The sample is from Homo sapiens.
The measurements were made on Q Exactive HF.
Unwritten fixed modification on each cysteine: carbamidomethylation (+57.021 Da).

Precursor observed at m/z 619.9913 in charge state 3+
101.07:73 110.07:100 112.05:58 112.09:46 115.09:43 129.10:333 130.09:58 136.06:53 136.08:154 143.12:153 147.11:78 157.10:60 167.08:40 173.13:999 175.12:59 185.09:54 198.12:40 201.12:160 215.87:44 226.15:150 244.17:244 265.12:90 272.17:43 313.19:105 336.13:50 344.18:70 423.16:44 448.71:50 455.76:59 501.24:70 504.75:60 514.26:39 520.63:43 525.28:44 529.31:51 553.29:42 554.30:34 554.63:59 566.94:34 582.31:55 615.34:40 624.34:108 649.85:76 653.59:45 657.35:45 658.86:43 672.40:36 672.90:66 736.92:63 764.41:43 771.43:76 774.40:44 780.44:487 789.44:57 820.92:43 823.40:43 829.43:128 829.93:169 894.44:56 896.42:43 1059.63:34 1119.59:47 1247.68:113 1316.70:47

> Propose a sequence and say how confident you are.
SISEQRPPQAPKKS(ph)PK
ID confidence: firm

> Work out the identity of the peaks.
173.13 = a2, 780.44 = y14-H3PO4²⁺, 129.10 = y1-H2O, 244.17 = y2, 829.93 = y14²⁺ 13C, 201.12 = b2, 226.15 = y2-H2O, 829.43 = y14²⁺, 313.19 = y3-H3PO4, 147.11 = y1, 101.07 = immonium Q, 501.24 = SEQR internal, 736.92 = y13-H3PO4²⁺, 157.10 = y3-H3PO4²⁺, 130.09 = y1-NH3, 112.09 = immonium R-NH3, 657.35 = y11²⁺, 764.41 = y6, 553.29 = y14³⁺, 672.40 = y12-H3PO4²⁺, 1059.63 = y10-H3PO4